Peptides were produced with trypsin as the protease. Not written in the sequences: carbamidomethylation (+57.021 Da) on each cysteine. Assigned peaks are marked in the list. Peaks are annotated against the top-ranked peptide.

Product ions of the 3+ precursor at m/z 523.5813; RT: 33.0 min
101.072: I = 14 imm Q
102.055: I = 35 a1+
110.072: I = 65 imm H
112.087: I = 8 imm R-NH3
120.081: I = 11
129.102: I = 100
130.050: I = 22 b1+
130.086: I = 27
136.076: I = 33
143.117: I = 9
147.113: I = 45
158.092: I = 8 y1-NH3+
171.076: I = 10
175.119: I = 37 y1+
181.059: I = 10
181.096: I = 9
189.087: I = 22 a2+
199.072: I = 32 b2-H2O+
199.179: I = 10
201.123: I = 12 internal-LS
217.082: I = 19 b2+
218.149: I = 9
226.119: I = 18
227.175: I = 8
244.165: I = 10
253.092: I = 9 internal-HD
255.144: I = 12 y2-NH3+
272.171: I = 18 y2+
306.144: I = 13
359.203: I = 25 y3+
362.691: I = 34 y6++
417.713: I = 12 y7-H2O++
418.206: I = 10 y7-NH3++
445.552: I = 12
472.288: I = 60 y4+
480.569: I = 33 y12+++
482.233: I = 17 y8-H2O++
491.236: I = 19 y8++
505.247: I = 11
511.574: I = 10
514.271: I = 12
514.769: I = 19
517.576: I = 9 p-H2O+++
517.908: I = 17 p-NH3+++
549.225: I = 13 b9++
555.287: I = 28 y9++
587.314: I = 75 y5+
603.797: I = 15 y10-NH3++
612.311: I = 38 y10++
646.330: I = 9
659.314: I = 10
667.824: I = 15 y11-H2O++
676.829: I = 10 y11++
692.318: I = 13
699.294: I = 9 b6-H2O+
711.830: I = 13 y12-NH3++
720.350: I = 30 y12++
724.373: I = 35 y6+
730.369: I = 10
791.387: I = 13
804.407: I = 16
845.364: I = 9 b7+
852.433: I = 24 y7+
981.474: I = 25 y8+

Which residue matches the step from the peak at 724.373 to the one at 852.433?
The match is glutamine (Q): gap 128.060, residue mass 128.059.

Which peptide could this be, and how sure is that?
[Acetyl]-SSENKEQHDLSPR - 99%